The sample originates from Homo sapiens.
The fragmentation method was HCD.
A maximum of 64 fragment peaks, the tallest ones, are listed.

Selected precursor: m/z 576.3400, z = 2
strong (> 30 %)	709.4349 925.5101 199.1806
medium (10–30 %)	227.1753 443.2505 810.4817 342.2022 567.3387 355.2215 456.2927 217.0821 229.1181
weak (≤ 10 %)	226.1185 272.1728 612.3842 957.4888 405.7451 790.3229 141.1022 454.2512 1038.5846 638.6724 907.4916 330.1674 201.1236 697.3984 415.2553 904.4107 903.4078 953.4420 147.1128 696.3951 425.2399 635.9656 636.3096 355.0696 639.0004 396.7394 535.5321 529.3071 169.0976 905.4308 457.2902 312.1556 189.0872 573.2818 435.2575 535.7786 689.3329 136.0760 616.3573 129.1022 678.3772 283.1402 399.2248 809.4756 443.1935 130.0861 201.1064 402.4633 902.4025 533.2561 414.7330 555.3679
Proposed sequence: LLDTPGVLAPR
Certainty: almost certain, 99%
Could also be: none in contention
Monoisotopic mass: 1150.6710 Da | Precursor error: -4.8 ppm | Share of listed intensity explained: 84% | Bond coverage: 8 of 10 | Measured neutral mass: 1150.665 Da | Residues whose order the peaks leave open: G6-V7, P10-R11
Fragment matches: 272.1728 y2+ | 456.2927 y4+ | 612.3842 y6+ | 709.4349 y7+ | 355.2215 y7++ | 810.4817 y8+ | 405.7451 y8++ | 925.5101 y9+ | 1038.5846 y10+ | 227.1753 b2+ | 342.2022 b3+ | 443.2505 b4+ | 696.3951 b7+ | 809.4756 b8+ | 396.7394 y8-H2O++ | 907.4916 y9-H2O+ | 454.2512 y9-H2O++ | 425.2399 b4-H2O+ | 678.3772 b7-H2O+ | 199.1806 a2+ | 415.2553 a4+ | 567.3387 precursor-H2O++ | 141.1022 int. AP-CO | 169.0976 int. AP | 189.0872 int. DT-CO | 201.1236 int. LD-CO | 217.0821 int. DT | 229.1181 int. LD | 312.1556 int. LDT-H2O | 330.1674 int. LDT